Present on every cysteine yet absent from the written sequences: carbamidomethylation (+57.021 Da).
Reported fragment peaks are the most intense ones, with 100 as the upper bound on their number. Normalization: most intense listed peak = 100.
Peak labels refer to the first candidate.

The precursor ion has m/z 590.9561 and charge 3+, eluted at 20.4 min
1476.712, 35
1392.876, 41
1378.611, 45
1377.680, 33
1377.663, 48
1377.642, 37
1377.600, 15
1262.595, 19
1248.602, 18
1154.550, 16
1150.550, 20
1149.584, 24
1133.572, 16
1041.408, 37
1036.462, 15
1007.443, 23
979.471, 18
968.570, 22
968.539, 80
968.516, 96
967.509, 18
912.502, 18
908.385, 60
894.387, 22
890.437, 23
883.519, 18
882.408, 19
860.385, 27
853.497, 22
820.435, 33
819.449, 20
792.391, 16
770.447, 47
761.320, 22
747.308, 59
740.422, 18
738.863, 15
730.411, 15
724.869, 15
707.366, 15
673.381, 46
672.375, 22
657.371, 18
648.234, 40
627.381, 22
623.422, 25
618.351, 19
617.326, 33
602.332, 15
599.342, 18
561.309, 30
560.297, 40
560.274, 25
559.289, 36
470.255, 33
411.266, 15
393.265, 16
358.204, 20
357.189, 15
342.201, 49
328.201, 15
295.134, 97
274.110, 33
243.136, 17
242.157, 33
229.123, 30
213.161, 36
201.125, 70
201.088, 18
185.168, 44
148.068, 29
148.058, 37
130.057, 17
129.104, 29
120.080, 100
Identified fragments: 148.058 y1 +E, 295.134 y2 +F, 1041.408 y8, 229.123 b2 +DI, 342.201 b3 +L, 470.255 b4 +Q, 617.326 b5 +F, 730.411 b6 +I, 890.437 b7 +C, 1133.572 b9 +DK, 1262.595 b10 +E, 1377.642 b11 +D, 1476.712 b12 +V, 738.863 b12^2+, 201.125 a2, 120.080 imm(F)
Shortlist:
* DILQFICDKEDVFE (0.99)
Matched intensity: 28%; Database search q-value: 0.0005; Measured neutral mass: 1769.846 Da; Residues whose order the peaks leave open: D1-I2, D8-K9

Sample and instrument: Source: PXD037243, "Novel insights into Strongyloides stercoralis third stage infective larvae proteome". The sample derives from Strongyloides stercoralis. Sample conditions: material: infective third-stage larvae (iL3); time: 3 days agar plate culture; extract: RapiGest SF in TEAB lysate, tryptic digest. Digestion was done with trypsin. Spectra were acquired on TripleTOF 5600.